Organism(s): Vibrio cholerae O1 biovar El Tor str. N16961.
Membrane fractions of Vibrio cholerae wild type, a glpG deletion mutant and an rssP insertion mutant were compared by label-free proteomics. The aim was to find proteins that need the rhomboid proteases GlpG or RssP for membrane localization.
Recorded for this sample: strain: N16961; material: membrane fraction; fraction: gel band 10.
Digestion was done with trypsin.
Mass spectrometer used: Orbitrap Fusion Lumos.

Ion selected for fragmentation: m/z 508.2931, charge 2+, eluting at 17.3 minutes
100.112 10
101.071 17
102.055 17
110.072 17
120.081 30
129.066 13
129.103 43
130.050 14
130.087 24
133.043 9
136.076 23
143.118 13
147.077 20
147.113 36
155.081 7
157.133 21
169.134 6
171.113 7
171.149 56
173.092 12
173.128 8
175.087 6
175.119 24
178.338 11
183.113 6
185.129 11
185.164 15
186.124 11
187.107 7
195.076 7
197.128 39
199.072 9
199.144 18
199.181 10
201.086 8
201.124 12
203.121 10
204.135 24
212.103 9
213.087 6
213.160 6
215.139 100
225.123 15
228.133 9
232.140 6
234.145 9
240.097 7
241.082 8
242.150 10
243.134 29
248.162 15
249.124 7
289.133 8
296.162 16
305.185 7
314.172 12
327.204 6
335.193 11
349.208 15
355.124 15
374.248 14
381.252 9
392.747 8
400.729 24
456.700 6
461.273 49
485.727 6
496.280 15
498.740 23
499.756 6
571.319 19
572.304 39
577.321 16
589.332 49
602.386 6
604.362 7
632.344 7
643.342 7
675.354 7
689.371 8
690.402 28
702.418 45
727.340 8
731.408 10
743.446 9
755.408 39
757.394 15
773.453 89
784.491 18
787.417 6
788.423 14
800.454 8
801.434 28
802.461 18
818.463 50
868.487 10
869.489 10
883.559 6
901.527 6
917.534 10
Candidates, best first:
- EIALQSGLGK | confident
Modified residues: none; Chemical formula: C44H78N12O15; Theoretical neutral mass: 1014.5710 Da; Error: +0.7 ppm; Share of listed intensity explained: 38%; Bond coverage: 6 of 9; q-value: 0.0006; Protein's organism: Vibrio cholerae; Measured neutral mass: 1014.572 Da
Annotated peaks: 101.071 is Q immonium; 102.055 is a1+; 129.103 is y1-H2O+; 130.087 is y1-NH3+; 147.113 is y1+; 186.124 is y2-H2O+; 187.107 is y2-NH3+; 204.135 is y2+; 215.139 is a2+; 225.123 is b2-H2O+; 228.133 is internal-GLG; 243.134 is b2+; 296.162 is b3-H2O+; 314.172 is b3+; 461.273 is y5+; 571.319 is y6-H2O+; 572.304 is y6-NH3+; 589.332 is y6+; 702.418 is y7+; 773.453 is y8+
Looks chimeric with: VVQIEITSK (2+), giving 199.144 is b2+; 234.145 is y2+; 327.204 is b3+; 335.193 is y3+; 577.321 is y5+; 690.402 is y6+; 818.463 is y7+; 917.534 is y8+